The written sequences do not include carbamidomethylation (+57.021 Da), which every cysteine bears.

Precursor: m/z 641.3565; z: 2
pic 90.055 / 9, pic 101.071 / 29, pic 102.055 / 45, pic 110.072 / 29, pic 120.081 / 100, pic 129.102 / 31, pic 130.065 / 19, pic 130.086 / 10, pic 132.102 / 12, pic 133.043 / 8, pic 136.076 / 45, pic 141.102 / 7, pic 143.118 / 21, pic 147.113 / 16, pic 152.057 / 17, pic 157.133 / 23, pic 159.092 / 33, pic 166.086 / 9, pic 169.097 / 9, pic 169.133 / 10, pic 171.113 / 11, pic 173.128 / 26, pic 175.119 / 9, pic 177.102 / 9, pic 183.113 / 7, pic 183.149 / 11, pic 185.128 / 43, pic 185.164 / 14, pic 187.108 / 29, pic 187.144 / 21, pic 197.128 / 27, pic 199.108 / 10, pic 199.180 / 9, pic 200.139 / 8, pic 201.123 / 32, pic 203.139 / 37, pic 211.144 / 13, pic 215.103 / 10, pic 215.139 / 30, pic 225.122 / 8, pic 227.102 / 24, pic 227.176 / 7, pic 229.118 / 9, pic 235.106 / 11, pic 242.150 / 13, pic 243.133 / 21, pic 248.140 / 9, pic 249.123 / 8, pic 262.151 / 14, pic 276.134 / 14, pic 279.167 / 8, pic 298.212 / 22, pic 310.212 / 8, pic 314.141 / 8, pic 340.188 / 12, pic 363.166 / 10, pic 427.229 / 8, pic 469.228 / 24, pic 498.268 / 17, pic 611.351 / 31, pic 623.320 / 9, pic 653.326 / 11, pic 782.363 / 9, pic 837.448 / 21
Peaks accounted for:
90.055	y_1 +A
203.139	y_2 +L
185.128	b_2 +AL
298.212	b_3 +I
611.351	b_8
837.448	b_10 +PE
157.133	a_2
102.055	imm(E)
Proposed peptide: ALIAGGGAPEIELA, 75%
Measured neutral mass: 1280.698 Da

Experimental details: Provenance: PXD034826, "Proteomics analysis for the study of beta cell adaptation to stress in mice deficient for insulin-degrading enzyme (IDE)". Taxon: Mus musculus. The sample: strain: NOD; material: pancreatic islets. Proteins were digested with trypsin. Acquisition was done on timsTOF. Fragment peaks have been charge-reduced to 1+ wherever their charge could be determined.